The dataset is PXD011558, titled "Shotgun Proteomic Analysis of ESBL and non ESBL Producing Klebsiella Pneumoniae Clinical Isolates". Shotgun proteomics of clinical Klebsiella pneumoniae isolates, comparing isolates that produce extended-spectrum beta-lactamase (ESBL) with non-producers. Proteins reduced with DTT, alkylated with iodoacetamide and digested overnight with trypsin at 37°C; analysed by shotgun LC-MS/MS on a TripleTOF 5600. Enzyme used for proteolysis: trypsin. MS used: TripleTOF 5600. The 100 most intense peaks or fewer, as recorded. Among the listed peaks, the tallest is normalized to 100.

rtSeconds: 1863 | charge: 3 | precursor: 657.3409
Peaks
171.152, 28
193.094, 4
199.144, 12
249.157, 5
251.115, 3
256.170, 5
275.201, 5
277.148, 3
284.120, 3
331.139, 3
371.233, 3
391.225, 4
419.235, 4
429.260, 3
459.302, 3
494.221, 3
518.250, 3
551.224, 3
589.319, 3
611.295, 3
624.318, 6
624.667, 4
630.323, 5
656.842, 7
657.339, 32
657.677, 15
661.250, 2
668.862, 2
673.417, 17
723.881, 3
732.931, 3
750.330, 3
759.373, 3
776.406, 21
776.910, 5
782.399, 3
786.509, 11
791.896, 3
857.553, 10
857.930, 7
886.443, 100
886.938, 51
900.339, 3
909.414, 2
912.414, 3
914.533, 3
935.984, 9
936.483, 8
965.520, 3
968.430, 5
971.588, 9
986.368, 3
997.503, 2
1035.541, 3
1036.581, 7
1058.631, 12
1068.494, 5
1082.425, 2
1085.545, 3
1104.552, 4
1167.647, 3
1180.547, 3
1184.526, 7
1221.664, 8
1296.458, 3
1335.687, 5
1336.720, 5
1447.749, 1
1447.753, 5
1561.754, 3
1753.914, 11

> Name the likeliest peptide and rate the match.
#1 VVGYSQDYSNAIVDAIKK: 99%

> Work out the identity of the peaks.
- y2, 275.20
- y6, 673.42
- y7, 786.51
- y8, 857.55
- y9, 971.59
- y10, 1058.63
- y11, 1221.66
- y12, 1336.72
- y12^2, 668.86
- y14^2, 776.41
- y15^2, 857.93
- y16^2, 886.44
- y17^2, 935.98
- y17^3, 624.32
- b2, 199.14
- b3, 256.17
- b4, 419.24
- b8, 912.41
- b11, 1184.53
- y13-NH3, 1447.75
- y13-H2O^2, 723.88
- y16-H2O, 1753.91
- a2, 171.15
- parent^3, 657.34
- parent^3 M+1, 657.68
- y14^2 M+1, 776.91
- y16^2 M+1, 886.94
- y17^2 M+1, 936.48